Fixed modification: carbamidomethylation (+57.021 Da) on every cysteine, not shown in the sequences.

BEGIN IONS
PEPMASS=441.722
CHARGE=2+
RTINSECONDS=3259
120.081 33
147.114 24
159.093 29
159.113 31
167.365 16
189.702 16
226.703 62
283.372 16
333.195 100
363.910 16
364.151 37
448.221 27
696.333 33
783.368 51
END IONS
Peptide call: VSTFDWK - secure, 99%
Formula: C42H59N9O12
Matched intensity: 74%
Cleavages seen: 5 of 6
Protein match: Nucleolar protein 6 (NOL6, Q9H6R4)
Residues: 907-913
Termini: one end was not made by the enzyme
Stretches of unproven order: T3-F4
Explained peaks: 120.081 (immonium F), 147.114 (y1), 159.093 (immonium W), 159.113 (a2), 333.195 (y2), 364.151 (int. TFD), 448.221 (y3), 696.333 (y5), 783.368 (y6)

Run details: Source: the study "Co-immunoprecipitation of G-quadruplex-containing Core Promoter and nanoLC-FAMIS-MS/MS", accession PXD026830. organism=Homo sapiens. Conditions of this sample: strain: HEK293T; material: nuclear extract; extract: pull-down with biotinylated G4-containing core promoter DNA; treatment: TMPyP4; dose: 20 µM. The digest was prepared with trypsin. MS instrument: Orbitrap Exploris 480 | fragmentation: HCD.